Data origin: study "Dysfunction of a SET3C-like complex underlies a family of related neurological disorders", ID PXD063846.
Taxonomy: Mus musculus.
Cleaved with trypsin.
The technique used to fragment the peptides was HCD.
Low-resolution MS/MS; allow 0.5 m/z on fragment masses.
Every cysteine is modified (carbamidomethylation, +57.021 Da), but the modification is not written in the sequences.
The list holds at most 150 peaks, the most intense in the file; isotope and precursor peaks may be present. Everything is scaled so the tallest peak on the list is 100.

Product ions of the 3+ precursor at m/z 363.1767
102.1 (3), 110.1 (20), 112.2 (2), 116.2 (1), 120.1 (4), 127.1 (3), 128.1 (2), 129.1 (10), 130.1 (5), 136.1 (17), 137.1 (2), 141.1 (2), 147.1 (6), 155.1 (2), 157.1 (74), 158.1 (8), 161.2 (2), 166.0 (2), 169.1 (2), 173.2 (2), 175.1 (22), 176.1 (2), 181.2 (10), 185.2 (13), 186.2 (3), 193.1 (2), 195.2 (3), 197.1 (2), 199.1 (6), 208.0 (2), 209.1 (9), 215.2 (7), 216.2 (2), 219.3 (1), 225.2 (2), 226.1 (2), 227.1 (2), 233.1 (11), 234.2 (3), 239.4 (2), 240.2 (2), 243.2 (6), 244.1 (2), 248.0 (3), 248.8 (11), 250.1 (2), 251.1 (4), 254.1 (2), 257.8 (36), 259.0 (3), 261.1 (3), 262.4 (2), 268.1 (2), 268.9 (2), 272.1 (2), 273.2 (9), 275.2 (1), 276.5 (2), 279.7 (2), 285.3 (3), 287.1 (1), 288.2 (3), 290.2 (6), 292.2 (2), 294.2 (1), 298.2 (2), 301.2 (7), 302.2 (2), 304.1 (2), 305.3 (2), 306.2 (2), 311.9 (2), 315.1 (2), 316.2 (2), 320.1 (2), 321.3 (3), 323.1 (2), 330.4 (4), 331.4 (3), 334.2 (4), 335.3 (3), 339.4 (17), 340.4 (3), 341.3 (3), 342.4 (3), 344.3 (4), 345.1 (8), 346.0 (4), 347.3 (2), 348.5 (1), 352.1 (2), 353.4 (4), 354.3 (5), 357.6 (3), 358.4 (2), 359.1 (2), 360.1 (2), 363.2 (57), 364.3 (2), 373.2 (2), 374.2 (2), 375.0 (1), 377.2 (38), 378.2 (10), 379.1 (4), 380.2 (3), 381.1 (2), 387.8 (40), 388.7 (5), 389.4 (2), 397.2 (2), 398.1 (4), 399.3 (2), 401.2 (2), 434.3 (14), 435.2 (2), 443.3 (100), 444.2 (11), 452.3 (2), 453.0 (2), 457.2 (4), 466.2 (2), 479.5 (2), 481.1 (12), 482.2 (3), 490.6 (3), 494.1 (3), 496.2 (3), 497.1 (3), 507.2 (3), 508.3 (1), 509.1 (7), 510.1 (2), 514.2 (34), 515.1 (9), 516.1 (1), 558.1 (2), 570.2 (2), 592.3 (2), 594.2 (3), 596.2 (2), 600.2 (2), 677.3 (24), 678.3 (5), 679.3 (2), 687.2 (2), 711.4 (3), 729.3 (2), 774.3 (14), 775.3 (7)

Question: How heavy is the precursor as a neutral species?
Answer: A neutral mass of 1086.508 Da follows from (m/z − 1.00728) × 3.

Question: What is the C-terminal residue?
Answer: Arginine (R).

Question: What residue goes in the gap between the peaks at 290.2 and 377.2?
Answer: Difference 87.0, in line with serine (S) (residue mass 87.0).

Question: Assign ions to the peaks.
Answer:
110.1	imm(H)
136.1	imm(Y)
157.1	a2 or y1-H2O
175.1	y1
185.2	b2
248.8	y4-H2O^2+
257.8	y4^2+
273.2	y2-NH3
290.2	y2
339.4	y5^2+
377.2	y3
378.2	y3 M+1
387.8	y6^2+
443.3	y7-H2O^2+
514.2	y4
515.1	y4 M+1
677.3	y5
678.3	y5 M+1
711.4	b6
774.3	y6
775.3	y6 M+1

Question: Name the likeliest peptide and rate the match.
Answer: AIEPYHSDR
How sure: 0.99

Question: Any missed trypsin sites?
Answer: None.

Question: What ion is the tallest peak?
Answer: m/z 443.3 represents y7-H2O^2+, namely the last 7 residues (EPYHSDR), charge 2+ after loss of water.